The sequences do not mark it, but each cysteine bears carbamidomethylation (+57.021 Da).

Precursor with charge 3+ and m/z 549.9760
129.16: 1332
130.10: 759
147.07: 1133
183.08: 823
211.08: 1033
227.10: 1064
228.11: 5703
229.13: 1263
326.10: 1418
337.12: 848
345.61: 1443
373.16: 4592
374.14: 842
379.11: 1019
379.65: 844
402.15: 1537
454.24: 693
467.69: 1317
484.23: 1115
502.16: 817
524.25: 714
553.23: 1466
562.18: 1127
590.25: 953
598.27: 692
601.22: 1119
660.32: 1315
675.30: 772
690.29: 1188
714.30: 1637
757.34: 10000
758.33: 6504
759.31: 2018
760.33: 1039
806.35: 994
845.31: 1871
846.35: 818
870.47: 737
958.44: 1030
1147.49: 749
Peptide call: KPLDVHLMIVEPEK
Confidence: firm
Also possible: none
Molecular formula: C75H126N18O21S; Theoretical neutral mass: 1646.9066 Da; Mass error: -0.2 ppm; Share of listed intensity explained: 45%; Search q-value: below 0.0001; Protein match: Ribulose-phosphate 3-epimerase (rpe, Q111M3); Position in protein: 67-80; Organism: Trichodesmium erythraeum; Neutral mass: 1646.906 Da; Residues the ladder does not order: K1-D4, P12-E13
Peak assignments: 147.07 y1 +K, 373.16 y3 +PE, 502.16 y4 +E, 601.22 y5 +V, 714.30 y6 +I, 845.31 y7 +M, 958.44 y8 +L, 598.27 y10++ +VH, 454.24 b4, 228.11 b4++, 553.23 b5 +V, 690.29 b6 +H, 345.61 b6++, 402.15 b7++ +L, 467.69 b8++ +M, 524.25 b9++ +I, 484.23 y4-H2O, 374.14 y3 iso1, 846.35 y7 iso1

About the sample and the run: organism=Trichodesmium erythraeum IMS101. Proteins extracted, embedded in polyacrylamide tube gel, reduced, alkylated, trypsin digested, peptides extracted; label-free LC-MS/MS on Orbitrap Fusion. Sample conditions: strain: IMS101. Enzyme used for proteolysis: trypsin. The instrument used was Orbitrap Fusion. Fragment m/z values are accurate only to about 0.5.